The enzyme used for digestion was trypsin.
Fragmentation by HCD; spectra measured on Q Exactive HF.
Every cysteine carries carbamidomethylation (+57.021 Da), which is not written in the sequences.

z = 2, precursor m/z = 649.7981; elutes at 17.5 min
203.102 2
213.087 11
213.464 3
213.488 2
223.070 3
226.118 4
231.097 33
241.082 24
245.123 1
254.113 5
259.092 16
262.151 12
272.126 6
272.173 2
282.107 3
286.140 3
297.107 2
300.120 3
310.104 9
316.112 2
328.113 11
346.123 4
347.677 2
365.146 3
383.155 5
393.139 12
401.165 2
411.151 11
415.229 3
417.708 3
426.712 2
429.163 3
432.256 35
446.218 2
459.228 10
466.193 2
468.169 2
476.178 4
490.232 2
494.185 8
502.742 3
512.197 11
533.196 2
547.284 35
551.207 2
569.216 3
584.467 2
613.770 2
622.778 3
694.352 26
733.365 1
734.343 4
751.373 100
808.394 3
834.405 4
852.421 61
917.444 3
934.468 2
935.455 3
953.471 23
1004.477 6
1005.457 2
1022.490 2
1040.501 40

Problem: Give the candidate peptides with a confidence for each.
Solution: EESTTGFDK(+42.01)SR
Assignment confidence: confident, 99%

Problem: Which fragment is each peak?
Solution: [(751.373, "y6+"), (852.421, "y7+"), (1040.501, "y9+"), (547.284, "y4+"), (432.256, "y3+"), (231.097, "a2+"), (694.352, "y5+"), (241.082, "b2-H2O+"), (953.471, "y8+"), (259.092, "b2+"), (262.151, "y2+"), (328.113, "b3-H2O+"), (834.405, "y7-H2O+"), (734.343, "y6-NH3+"), (346.123, "b3+"), (429.163, "b4-H2O+"), (415.229, "y3-NH3+"), (286.140, "DK(+42.01) internal"), (417.708, "y7-H2O++"), (935.455, "y8-H2O+"), (426.712, "y7++"), (1022.490, "y9-H2O+"), (490.232, "GFDK(+42.01) internal"), (203.102, "TT internal"), (347.677, "y5++"), (733.365, "y6-H2O+"), (245.123, "y2-NH3+")]

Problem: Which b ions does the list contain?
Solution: b2 and b3.

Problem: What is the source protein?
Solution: Thyroid hormone receptor-associated protein 3 (THRAP3, Q9Y2W1), residues 803 to 813.

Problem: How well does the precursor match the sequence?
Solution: The deviation from the calculated m/z of 649.7966 is +2.3 ppm.

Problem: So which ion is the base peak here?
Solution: The annotation at m/z 751.373 is y6+, which stands for the last 6 residues (GFDKSR), charge 1+.